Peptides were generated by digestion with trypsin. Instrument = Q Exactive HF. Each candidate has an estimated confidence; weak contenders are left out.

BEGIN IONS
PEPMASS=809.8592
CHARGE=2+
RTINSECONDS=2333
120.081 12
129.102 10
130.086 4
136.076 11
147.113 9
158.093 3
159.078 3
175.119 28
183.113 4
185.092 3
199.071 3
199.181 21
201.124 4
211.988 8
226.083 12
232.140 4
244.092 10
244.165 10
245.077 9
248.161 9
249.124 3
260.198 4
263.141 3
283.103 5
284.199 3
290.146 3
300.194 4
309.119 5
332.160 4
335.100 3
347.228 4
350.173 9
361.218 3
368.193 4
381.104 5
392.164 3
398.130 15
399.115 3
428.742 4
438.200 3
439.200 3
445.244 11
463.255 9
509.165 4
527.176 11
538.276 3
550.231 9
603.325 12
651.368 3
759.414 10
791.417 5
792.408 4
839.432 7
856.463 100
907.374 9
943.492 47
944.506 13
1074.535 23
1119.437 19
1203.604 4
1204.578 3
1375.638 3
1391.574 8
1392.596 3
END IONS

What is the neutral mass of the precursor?
1617.704 Da, obtained as 2 × (m/z − 1.00728).

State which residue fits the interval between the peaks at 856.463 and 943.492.
The gap is 87.029, which matches serine (S), residue mass 87.032.

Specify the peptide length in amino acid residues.
15 amino acid residues.

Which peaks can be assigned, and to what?
y(1)-NH3 158.09
y(1) 175.12
internal-SP 185.09
b(2)-H2O 226.08
b(2) 244.09
internal-DE 245.08
b(3)-H2O 283.10
y(3) 361.22
internal-PGVN 368.19
b(4)-H2O 398.13
b(4)-NH3 399.12
y(8)++ 428.74
y(9)-H2O++ 463.26
b(5)-H2O 527.18
y(5) 603.33
y(7) 759.41
y(8)-NH3 839.43
y(8) 856.46
y(9) 943.49
y(10) 1074.54
y(13) 1375.64

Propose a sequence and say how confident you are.
ENGDEMSPGVNQSVR
Conf.: 99%

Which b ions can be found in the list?
b2.

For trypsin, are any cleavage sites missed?
Missed sites: 0.

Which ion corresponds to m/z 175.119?
The m/z 175.119 peak is y(1), meaning the last residue (R), charge 1+.

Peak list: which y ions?
y1, y3, y5, y7, y8, y9, y10 and y13.